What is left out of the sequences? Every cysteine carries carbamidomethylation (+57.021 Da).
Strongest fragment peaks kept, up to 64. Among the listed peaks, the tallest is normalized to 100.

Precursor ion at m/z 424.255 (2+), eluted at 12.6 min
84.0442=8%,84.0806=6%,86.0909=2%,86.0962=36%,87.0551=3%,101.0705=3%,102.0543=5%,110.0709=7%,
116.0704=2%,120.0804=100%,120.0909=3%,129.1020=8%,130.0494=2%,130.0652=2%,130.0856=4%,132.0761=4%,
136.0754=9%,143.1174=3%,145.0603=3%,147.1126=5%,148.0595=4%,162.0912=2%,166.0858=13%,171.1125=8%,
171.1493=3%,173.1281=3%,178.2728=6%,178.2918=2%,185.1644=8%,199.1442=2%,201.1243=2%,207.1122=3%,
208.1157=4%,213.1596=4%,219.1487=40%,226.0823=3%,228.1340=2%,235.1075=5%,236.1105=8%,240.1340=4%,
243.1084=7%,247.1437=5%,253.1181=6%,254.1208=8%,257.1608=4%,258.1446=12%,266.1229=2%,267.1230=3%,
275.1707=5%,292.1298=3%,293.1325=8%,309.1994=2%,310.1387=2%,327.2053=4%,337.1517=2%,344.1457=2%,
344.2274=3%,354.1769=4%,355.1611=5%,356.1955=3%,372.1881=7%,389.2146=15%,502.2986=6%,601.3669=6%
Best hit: FVVINQK - 98%
PTMs: none; Matched intensity: 66%; Termini: one end was not made by the enzyme
Assignments:
84.0442=8% = Imm-Q-NH3,84.0806=6% = Imm-K-NH3,86.0909=2% = ?,86.0962=36% = Imm-L/I,87.0551=3% = Imm-N,101.0705=3% = Imm-Q,102.0543=5% = ?,110.0709=7% = ?,
116.0704=2% = ?,120.0804=100% = Imm-F,120.0909=3% = ?,129.1020=8% = y1-H2O,130.0494=2% = ?,130.0652=2% = ?,130.0856=4% = y1-NH3,132.0761=4% = ?,
136.0754=9% = ?,143.1174=3% = ?,145.0603=3% = ?,147.1126=5% = y1,148.0595=4% = ?,162.0912=2% = ?,166.0858=13% = ?,171.1125=8% = ?,
171.1493=3% = internal VV-CO,173.1281=3% = ?,178.2728=6% = ?,178.2918=2% = ?,185.1644=8% = internal VI-CO,199.1442=2% = internal VV,201.1243=2% = ?,207.1122=3% = ?,
208.1157=4% = ?,213.1596=4% = internal VI,219.1487=40% = a2,226.0823=3% = ?,228.1340=2% = internal IN,235.1075=5% = ?,236.1105=8% = ?,240.1340=4% = ?,
243.1084=7% = internal NQ,247.1437=5% = b2,253.1181=6% = ?,254.1208=8% = ?,257.1608=4% = y2-H2O,258.1446=12% = y2-NH3,266.1229=2% = ?,267.1230=3% = ?,
275.1707=5% = y2,292.1298=3% = ?,293.1325=8% = ?,309.1994=2% = ?,310.1387=2% = ?,327.2053=4% = internal VIN,337.1517=2% = ?,344.1457=2% = ?,
344.2274=3% = ?,354.1769=4% = ?,355.1611=5% = ?,356.1955=3% = internal INQ,372.1881=7% = y3-NH3,389.2146=15% = y3,502.2986=6% = y4,601.3669=6% = y5

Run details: The sample was sourced from Homo sapiens. The study asks how leader and follower cell subpopulations, isolated from a collectively invading cancer cell population by image-guided selection (SaGA), communicate during cooperative invasion. Conditioned media from the two subpopulations were compared by label-free proteomics to define differences in their secreted proteins. Experimental condition: material: conditioned medium; strain: leader subpopulation. The protease used was trypsin. These are HCD spectra acquired on Thermo Orbitrap Fusion Lumos Tribrid.